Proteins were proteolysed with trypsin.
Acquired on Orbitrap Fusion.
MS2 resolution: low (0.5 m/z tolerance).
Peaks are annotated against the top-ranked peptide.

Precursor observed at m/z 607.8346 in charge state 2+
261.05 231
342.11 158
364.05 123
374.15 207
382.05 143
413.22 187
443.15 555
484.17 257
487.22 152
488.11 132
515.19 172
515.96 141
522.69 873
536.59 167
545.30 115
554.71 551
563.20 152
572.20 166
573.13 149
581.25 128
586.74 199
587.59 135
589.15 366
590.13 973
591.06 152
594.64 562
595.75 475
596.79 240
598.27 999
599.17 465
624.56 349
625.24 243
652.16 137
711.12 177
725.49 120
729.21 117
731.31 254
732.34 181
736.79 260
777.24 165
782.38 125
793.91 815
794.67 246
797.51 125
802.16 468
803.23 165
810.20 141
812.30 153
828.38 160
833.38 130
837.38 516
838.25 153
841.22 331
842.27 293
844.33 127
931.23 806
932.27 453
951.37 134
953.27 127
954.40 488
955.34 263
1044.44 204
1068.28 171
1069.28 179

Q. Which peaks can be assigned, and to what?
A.
261.05	y2
374.15	y3
487.22	y4
731.31	y6
802.16	y7
931.23	y8
1044.44	y9
522.69	y9^2
413.22	b4
484.17	b5
841.22	b8
954.40	b9
581.25	b6-H2O
803.23	y7 M+1
932.27	y8 M+1
955.34	b9 M+1

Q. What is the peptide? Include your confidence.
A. GLIEADEILNK
Conf.: almost certain, 99%

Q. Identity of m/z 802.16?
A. The ion y7 gives the peak at m/z 802.16; it corresponds to the last 7 residues (ADEILNK), charge 1+.

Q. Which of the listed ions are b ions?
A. b4, b5, b8 and b9.

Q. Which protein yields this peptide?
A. Uncharacterized protein (KP509_34G055000, A0A8T2QK62), residues 738 to 748.